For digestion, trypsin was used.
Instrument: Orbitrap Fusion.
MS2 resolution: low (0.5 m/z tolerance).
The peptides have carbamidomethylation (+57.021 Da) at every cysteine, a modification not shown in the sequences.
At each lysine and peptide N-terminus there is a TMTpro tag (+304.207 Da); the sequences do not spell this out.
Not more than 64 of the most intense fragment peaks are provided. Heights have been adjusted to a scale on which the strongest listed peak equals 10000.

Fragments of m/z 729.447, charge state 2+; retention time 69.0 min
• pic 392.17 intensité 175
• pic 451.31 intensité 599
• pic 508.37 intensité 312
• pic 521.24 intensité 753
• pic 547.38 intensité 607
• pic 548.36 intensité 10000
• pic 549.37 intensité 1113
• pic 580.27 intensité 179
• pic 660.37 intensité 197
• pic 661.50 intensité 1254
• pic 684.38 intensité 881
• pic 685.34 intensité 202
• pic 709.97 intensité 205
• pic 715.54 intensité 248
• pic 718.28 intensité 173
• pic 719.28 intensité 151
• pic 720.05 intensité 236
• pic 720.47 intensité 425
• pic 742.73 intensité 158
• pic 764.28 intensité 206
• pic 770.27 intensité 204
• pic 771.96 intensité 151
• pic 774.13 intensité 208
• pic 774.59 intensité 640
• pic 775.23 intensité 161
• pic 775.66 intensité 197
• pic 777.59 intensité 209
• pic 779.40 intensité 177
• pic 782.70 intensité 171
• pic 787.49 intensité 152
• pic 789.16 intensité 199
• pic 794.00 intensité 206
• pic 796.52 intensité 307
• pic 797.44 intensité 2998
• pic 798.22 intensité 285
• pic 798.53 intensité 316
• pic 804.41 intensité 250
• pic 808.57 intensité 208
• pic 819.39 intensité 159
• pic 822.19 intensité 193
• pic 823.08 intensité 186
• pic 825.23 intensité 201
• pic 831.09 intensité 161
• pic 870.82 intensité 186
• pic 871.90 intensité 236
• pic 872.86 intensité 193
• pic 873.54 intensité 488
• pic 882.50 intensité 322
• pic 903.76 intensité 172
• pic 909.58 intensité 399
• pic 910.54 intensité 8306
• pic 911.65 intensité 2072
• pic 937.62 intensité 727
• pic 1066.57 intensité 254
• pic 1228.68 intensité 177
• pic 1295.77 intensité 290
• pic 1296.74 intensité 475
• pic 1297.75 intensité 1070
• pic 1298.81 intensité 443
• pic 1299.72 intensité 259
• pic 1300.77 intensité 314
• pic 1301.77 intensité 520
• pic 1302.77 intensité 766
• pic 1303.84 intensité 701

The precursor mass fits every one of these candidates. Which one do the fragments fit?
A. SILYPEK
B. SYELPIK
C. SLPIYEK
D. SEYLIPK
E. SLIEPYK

Answer: D

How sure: high
What each peak is: [(451.31, "y1"), (548.36, "y2"), (661.50, "y3"), (774.59, "y4"), (937.62, "y5"), (1066.57, "y6"), (521.24, "b2"), (684.38, "b3"), (797.44, "b4"), (910.54, "b5"), (882.50, "a5"), (720.47, "prec-H2O²⁺"), (549.37, "y2 isotope"), (685.34, "b3 isotope"), (911.65, "b5 isotope")]